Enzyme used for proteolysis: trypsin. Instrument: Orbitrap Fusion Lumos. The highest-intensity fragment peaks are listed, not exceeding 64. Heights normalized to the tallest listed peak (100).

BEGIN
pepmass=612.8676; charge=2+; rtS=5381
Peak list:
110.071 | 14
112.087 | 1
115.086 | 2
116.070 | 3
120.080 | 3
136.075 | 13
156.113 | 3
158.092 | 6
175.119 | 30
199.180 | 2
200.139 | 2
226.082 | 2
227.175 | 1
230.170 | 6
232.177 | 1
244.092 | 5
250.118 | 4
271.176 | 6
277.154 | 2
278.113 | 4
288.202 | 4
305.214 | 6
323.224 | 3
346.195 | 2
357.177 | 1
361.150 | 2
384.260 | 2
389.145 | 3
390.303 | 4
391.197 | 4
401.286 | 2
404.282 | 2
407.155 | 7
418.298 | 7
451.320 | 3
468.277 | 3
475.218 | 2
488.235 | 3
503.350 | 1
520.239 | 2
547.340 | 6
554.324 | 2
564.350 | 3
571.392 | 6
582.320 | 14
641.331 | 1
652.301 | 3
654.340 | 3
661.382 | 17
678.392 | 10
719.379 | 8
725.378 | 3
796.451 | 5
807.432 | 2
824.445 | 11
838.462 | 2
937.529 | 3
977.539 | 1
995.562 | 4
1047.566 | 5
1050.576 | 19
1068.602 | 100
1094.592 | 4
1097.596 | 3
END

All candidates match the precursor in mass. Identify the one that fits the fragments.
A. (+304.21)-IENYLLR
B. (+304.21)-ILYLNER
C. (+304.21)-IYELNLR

It is A, (+304.21)-IENYLLR. Matched b and y ions: 11 for A, 3 for B and 5 for C.

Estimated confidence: 99%
Ion assignments: 112.087 -> imm. R-NH3, 136.075 -> imm. Y, 158.092 -> y1-NH3, 175.119 -> y1, 271.176 -> y2-NH3, 288.202 -> y2, 305.214 -> tag ion, 384.260 -> y3-NH3, 389.145 -> internal ENY-H2O, 390.303 -> a1, 391.197 -> internal NYL, 401.286 -> y3, 407.155 -> internal ENY, 418.298 -> b1, 520.239 -> internal ENYL, 547.340 -> b2, 564.350 -> y4, 661.382 -> b3, 678.392 -> y5, 796.451 -> a4, 807.432 -> y6, 824.445 -> b4, 937.529 -> b5